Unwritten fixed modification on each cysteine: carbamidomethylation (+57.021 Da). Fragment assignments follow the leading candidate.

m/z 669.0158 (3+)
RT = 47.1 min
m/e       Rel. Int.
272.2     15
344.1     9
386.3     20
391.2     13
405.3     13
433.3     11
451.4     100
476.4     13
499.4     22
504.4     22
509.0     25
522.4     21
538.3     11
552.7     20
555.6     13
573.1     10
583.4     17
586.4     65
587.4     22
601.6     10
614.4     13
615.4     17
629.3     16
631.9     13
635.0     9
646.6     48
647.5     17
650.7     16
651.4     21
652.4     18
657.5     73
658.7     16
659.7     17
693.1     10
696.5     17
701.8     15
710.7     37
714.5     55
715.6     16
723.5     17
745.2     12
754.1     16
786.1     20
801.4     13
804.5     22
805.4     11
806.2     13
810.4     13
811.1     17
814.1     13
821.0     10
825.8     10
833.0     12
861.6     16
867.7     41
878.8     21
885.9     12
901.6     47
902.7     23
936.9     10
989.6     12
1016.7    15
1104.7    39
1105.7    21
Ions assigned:
| m/z | ion |
|---|---|
| 451.4 | y8²⁺ |
| 657.5 | y6 |
| 586.4 | y5 |
| 714.5 | b6 |
| 646.6 | y11²⁺ |
| 901.6 | y8 |
| 867.7 | b15²⁺ |
| 1104.7 | b9 |
| 710.7 | b12²⁺ |
| 509.0 | y9²⁺ |
| 902.7 | y8 isotope |
| 804.5 | y7 |
| 499.4 | y4 |
| 587.4 | y5 isotope |
| 1105.7 | b9 isotope |
| 386.3 | y3 |
| 615.4 | b5 |
| 754.1 | b13²⁺ |
| 658.7 | y6 isotope |
| 861.6 | b7 |
| 715.6 | b6 isotope |
| 272.2 | y2 |
| 1016.7 | y9 |
| 989.6 | b8 |
| 805.4 | y7 isotope |
| 825.8 | y14²⁺ |
| 601.6 | b10²⁺ |
| 573.1 | y10²⁺ |
Candidates, best first:
- KNIQMVFQDPFASLNPR [0.99]
Calculated monoisotopic mass: 2004.0251 Da | Mass error: +0.2 ppm | Share of listed intensity explained: 61% | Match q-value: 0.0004 | Protein: Oligopeptide transport ATP-binding protein AppF (appF, P42065) | Position in protein: 98-114 | Observed mass: 2004.026 Da | Order not shown by the fragments: K1-I3, Q4-M5, P16-R17

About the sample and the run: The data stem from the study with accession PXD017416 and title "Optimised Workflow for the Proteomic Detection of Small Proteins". The material is from Bacillus subtilis subsp. subtilis str. 168. Sample details: strain: 168 trp+; material: cells (intracellular proteins); extract: Arg-C digest; method: LTQ Orbitrap Elite, CID. Ions fragmented via CID. Fragment masses are of low resolution, good to about 0.5 m/z.